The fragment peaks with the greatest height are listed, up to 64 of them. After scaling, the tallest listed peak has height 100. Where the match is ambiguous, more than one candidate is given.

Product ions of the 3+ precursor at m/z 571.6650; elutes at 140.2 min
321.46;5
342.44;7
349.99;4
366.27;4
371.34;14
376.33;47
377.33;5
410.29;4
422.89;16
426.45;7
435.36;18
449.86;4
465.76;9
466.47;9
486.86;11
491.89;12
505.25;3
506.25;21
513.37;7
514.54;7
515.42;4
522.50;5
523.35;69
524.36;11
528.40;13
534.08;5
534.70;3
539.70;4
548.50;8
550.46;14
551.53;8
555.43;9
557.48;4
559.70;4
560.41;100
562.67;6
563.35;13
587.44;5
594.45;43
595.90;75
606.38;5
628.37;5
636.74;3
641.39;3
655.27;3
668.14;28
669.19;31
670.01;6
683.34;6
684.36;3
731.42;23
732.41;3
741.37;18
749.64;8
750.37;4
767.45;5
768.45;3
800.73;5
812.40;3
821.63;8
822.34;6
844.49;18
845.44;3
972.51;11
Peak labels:
ion	m/z
y1	376.33
y2	523.35
y3	594.45
y4	741.37
y4^2	371.34
y5^2	435.36
y6^2	491.89
b3	563.35
b5	731.42
b5^2	366.27
b6	844.49
b6^2	422.89
b7	972.51
b7^2	486.86
b8^2	560.41
b9^2	595.90
b10^2	669.19
y2-17	506.25
y1 M+1	377.33
y2 M+1	524.36
b5 M+1	732.41
b6 M+1	845.44
Top candidate: (+229.16)-AYVPALQM(+15.99)AFK(+229.16)
Chance of being right: 99%
Other candidates: none
PTMs: a TMT 6/10/11-plex tag on the N-terminus, oxidation on M8 and a TMT 6/10/11-plex tag on K11
Theoretical neutral mass: 1711.9737 Da
Intensity explained: 68%
Cleavages seen: 7 of 10
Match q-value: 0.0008
From protein: DNA-dependent protein kinase catalytic subunit (PRKDC, P78527)
Protein positions: 747-757
Organism: Homo sapiens
Order not fixed by the main ion series: A1-V3, P4-A5

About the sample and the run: Source organism: Homo sapiens. Recorded for this sample: run type: fraction series; strain: Jurkat; material: cells; health: T-cell acute lymphoblastic leukemia cell line; time: 4 hours; tmt channels: vehicle (DMSO) x3, ALV1 1 µM, ALV2 1 µM; fraction: 6. Protease used: trypsin. Mass spectrometer Orbitrap Fusion Lumos, fragmentation CID. Fragment m/z values are accurate only to about 0.5.